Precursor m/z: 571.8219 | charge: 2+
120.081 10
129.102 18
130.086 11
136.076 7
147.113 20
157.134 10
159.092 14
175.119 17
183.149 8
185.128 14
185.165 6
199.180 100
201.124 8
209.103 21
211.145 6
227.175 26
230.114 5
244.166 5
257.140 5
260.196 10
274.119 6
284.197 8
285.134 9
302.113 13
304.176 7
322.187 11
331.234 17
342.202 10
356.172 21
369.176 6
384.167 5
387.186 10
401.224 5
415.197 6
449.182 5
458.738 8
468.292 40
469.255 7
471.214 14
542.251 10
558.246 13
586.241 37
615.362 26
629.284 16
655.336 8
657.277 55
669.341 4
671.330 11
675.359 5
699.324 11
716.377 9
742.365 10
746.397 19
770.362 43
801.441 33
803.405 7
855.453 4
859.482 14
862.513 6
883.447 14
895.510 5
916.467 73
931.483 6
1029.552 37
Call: ILDWFHAIK
Reliability: 99%
PTMs: none | Chemical formula: C57H83N13O12 | Monoisotopic mass: 1141.6284 Da | Intensity explained: 66%
Fragment ions:
147.113,y1
260.196,y2
331.234,y3
468.292,y4
615.362,y5
801.441,y6
401.224,y6(2+)
916.467,y7
458.738,y7(2+)
1029.552,y8
227.175,b2
342.202,b3
883.447,b7
129.102,y1-18
130.086,y1-17
199.180,a2
855.453,a7
157.134,internal AI-28
185.128,internal AI
209.103,internal HA
257.140,internal FH-28
274.119,internal DW-28
285.134,internal FH
302.113,internal DW
322.187,internal HAI
356.172,internal FHA
415.197,internal LDW
449.182,internal DWF
469.255,internal FHAI
471.214,internal WFH
542.251,internal WFHA
586.241,internal DWFH
120.081,imm. F
159.092,imm. W

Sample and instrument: The sample analysed here came from Homo sapiens. Recorded for this sample: clinical group: histologically normal; time: adult; material: CD4+ T cells; extract: basic reversed-phase peptide fractionation; method: basic reversed-phase fractionation, LTQ Orbitrap Elite; fraction: 03. MS2 fragmentation method: HCD.